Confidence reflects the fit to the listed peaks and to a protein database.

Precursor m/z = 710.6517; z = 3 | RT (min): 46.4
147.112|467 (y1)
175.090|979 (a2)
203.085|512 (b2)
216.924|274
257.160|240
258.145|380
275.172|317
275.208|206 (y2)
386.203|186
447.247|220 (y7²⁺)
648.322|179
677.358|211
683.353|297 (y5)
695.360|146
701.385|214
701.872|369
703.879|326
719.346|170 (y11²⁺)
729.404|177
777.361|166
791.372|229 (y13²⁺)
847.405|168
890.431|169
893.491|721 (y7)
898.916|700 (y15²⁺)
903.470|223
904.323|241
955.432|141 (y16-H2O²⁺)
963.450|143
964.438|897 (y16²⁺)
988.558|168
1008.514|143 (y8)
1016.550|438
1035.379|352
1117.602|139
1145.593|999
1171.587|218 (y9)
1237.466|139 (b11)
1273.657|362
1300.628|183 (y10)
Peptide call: AMMSQSGHEYDPINYMKK
How sure: very high
Chemical formula: C91H140N24O29S3
Theoretical neutral mass: 2128.9380 Da
Precursor error: -2.2 ppm
Share of listed intensity explained: 49%
Bonds covered: 11 of 17
Organism: Mus musculus
Order taken from the database: A1-M2, S4-Q5, S6-G7, P12-I13, N14-M16
Likely also present: SSWRVISSIEQK (2+), giving y2 275.172, b6 729.404, b8 903.470, b9 1016.550, b10 1145.593, b11 1273.657

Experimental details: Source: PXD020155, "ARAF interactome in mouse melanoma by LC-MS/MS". The origin of the sample is Mus musculus. The sample: strain: NRAS-mutated mouse melanoma cells; material: cultured melanoma cells; medium: HAM F-12 with 10% fetal bovine serum; extract: anti-ARAF immunoprecipitation, on-bead tryptic digest. Protease: trypsin. The instrument in this experiment was Q Exactive HF-X; ions were fragmented by HCD.